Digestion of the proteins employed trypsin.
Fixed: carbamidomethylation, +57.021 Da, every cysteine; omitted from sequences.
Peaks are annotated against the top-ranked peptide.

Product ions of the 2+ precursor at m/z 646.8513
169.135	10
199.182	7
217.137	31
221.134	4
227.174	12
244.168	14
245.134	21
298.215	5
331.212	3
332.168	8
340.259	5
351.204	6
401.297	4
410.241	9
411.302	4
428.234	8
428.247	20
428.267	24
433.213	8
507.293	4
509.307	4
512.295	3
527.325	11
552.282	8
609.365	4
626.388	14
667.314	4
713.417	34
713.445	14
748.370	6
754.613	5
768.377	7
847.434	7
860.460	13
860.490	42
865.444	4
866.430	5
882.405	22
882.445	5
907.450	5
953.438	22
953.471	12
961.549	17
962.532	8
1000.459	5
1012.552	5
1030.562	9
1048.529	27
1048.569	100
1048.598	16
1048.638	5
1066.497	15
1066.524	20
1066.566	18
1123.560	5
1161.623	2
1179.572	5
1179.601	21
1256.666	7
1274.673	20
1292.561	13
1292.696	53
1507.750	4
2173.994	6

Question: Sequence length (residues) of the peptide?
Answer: 12 residues long.

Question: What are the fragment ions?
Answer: 217.137 a2 | 244.168 y2 | 245.134 b2 | 332.168 b3 | 410.241 y4-H2O | 428.247 y4 | 433.213 b4 | 509.307 y5-H2O | 527.325 y5 | 609.365 y6-NH3 | 626.388 y6 | 667.314 b6 | 713.417 y7 | 748.370 b7-H2O | 847.434 b8-H2O | 860.490 y8 | 865.444 b8 | 961.549 y9 | 1030.562 y10-H2O | 1048.569 y10 | 1179.601 y11 | 1292.696 precursor

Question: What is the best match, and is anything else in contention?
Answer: IMSTFSVVPSPK
Posterior probability: 0.99

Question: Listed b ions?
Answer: b2, b3, b4, b6 and b8.

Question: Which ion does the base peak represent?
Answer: At m/z 1048.569: y10, corresponding to the last 10 residues (STFSVVPSPK), charge 1+.

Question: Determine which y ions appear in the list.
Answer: y2, y4, y5, y6, y7, y8, y9, y10 and y11.